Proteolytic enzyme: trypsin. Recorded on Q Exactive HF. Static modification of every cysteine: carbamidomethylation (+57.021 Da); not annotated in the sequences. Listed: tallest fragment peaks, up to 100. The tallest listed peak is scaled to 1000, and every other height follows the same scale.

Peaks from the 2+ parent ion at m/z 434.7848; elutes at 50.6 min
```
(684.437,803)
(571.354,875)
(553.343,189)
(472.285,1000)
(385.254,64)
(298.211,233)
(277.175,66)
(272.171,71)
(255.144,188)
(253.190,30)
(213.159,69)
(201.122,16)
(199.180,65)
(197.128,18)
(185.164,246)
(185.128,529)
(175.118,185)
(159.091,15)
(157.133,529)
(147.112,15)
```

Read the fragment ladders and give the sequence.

Precursor neutral mass is 867.555 Da (m/z 434.7848, charge state 2+).

y series read C-terminus first; origin at water plus a proton (19.018):
y1 175.118: +156.100 = R
y2 272.171: +97.053 = P
y3 385.254: +113.083 = L/I
y4 472.285: +87.031 = S
y5 571.354: +99.069 = V
y6 684.437: +113.083 = L/I
Intact peptide (MH+) less the final y ion: 184.13 = a gap (could be A + L/I, in either order)

b series, reading in from the N-terminus, initial value a proton (1.007):
b2 185.128: +184.121 = a gap (could be A + L/I, in either order)
b3 298.211: +113.083 = L/I

The steps fix [gap 184.121]LVSLPR, where a mass stands for residues that they leave open. Leu and Ile weigh the same, so both are written L.

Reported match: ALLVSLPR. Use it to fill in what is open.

184.121 = AL (calculated 184.121)
Its calculated mass is 867.554 Da, and the precursor gives 867.555.

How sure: 99%
Assigned peaks: a2 (157.133) | y1 (175.118) | b2 (185.128) | internal LV-CO (185.164) | internal SL (201.122) | internal LV (213.159) | y2-NH3 (255.144) | y2 (272.171) | y5-H2O²⁺ (277.175) | b3 (298.211) | y3 (385.254) | y4 (472.285) | y5-H2O (553.343) | y5 (571.354) | y6 (684.437)